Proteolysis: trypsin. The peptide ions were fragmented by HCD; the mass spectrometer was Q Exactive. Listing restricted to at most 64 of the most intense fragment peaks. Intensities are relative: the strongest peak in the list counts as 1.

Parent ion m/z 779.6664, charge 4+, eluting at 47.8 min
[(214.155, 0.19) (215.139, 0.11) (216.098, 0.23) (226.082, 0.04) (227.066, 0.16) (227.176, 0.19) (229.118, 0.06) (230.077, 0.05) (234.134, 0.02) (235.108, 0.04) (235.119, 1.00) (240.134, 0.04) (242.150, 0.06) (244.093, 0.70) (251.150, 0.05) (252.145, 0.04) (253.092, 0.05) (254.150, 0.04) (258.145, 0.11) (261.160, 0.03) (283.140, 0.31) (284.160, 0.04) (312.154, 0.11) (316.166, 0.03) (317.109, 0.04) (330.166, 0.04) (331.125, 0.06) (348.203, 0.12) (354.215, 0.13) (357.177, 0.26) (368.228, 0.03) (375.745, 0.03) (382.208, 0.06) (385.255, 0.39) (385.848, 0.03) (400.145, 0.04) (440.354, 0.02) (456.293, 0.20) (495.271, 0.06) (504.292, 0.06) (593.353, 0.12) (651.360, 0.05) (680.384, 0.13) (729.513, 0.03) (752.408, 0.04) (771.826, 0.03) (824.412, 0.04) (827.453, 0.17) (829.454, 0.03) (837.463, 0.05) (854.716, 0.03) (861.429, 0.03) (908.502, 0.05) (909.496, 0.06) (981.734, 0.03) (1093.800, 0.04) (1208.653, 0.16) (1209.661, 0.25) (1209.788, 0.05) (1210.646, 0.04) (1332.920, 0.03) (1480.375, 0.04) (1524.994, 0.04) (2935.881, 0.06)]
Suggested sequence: GVPHLFSVALSDNTLDQLPANVFSHAPLR [0.90]
Mods: none; Theoretical neutral mass: 3114.6251 Da; Mass error: +3.7 ppm; Intensity explained: 40%; Bond coverage: 11 of 28; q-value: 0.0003
Fragment assignments: 240.134 is internal-SVA-H2O, 254.150 is b_3, 258.145 is internal-SVA, 283.140 is internal-PAN, 312.154 is internal-TLD-H2O, 317.109 is internal-SDN, 330.166 is internal-TLD, 331.125 is internal-DNT, 348.203 is internal-PHL, 357.177 is internal-LDQ, 368.228 is y_3-NH3, 382.208 is internal-PANV, 385.255 is y_3, 456.293 is y_4, 495.271 is internal-PHLF, 504.292 is b_5, 593.353 is y_5, 651.360 is b_6, 680.384 is y_6, 827.453 is y_7, 837.463 is b_8, 908.502 is b_9, 909.496 is y_8-NH3, 1208.653 is y_11